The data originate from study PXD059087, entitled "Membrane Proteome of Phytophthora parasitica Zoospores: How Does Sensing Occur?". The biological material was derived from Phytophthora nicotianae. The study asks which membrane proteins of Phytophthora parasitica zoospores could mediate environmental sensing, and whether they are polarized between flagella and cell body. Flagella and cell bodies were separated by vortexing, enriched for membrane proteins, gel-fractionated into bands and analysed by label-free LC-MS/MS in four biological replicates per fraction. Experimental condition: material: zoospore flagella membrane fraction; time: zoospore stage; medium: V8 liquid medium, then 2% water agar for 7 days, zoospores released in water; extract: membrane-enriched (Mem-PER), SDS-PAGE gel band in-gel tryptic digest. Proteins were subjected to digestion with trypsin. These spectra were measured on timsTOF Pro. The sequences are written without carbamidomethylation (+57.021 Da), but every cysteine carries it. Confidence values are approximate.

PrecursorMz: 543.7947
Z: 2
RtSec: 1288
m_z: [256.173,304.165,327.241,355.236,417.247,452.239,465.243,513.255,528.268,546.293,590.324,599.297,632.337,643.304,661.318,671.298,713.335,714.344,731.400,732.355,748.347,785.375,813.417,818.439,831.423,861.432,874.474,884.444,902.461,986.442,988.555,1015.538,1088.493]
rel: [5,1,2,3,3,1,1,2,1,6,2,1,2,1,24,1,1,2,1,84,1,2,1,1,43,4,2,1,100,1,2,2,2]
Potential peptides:
  AIAVADELER (prob. 0.99)
Formula: C46H79N13O17; Precursor error: +2.9 ppm; Backbone bonds with an ion: 8 of 9; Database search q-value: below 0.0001; Order not fixed by the main ion series: E9-R10
Assignments: y2 = 304.165; y3 = 417.247; y4 = 546.293; y5 = 661.318; y6 = 732.355; y7 = 831.423; y8 = 902.461; y9 = 1015.538; b4 = 355.236; y5-H2O = 643.304; y6-H2O = 714.344; y7-H2O = 813.417; y8-H2O = 884.444; a4 = 327.241